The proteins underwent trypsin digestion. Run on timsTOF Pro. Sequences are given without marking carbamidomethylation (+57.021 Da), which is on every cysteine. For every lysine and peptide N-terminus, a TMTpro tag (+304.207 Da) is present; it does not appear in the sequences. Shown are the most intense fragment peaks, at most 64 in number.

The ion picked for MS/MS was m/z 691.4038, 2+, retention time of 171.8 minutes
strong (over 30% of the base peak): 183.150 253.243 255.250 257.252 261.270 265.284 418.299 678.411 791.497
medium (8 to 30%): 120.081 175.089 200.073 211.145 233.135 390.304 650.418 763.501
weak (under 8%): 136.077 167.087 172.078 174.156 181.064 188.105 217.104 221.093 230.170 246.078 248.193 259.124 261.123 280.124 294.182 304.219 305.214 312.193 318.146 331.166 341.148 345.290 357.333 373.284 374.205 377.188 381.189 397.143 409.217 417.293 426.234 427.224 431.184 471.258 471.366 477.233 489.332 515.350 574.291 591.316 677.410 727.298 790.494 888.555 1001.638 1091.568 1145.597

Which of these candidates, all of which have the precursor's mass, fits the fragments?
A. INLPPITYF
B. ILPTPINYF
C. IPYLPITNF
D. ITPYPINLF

IPYLPITNF, candidate C.

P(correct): 0.98
Annotation: b4 = 791.497, b3 = 678.411, b1 = 418.299, int(LP-CO) = 183.150, a1 = 390.304, a4 = 763.501, a3 = 650.418, imm F = 120.081, int(LP) = 211.145, imm Y = 136.077, b2 = 515.350, whole tag = 305.214, y5 = 591.316, int(PIT) = 312.193, b6 = 1001.638, y5-NH3 = 574.291, int(PYL) = 374.205, int(PIT-H2O) = 294.182, b5 = 888.555, int(PITN) = 426.234, y2 = 280.124, int(PYLP) = 471.258, int(PY) = 261.123, y4-NH3 = 477.233